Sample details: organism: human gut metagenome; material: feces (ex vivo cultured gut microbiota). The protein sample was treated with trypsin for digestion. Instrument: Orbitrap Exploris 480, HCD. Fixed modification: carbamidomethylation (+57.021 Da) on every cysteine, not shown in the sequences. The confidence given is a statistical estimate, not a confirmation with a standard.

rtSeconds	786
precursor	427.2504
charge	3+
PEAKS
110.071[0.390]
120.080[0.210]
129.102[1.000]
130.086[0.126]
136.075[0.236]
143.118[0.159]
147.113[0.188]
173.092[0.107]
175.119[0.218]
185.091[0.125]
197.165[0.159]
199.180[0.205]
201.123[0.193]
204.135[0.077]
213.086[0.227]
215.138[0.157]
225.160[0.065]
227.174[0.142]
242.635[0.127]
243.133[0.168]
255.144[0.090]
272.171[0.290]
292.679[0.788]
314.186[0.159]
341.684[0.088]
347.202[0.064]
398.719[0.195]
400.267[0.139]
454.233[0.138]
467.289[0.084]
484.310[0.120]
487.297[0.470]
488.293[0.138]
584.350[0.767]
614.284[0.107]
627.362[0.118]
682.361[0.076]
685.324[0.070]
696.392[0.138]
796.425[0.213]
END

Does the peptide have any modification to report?
None.

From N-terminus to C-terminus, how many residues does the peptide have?
The peptide is 11 residues long.

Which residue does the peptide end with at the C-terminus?
R, that is, arginine.

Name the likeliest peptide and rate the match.
KLIEPDPSKPR [high, 99%]

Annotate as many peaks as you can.
m/z 175.119: y1
m/z 185.091: internal PS
m/z 199.180: internal LI-CO
m/z 213.086: internal PD
m/z 215.138: internal IE-CO
m/z 225.160: b2-NH3
m/z 227.174: internal LI
m/z 243.133: internal IE
m/z 255.144: y2-NH3
m/z 272.171: y2
m/z 292.679: y5^2+
m/z 398.719: y7^2+
m/z 400.267: y3
m/z 454.233: y8-H2O^2+
m/z 467.289: b4-NH3
m/z 484.310: b4
m/z 487.297: y4
m/z 584.350: y5
m/z 696.392: b6
m/z 796.425: y7

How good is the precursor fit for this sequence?
Calculated m/z 427.2505 implies an error of -0.2 ppm.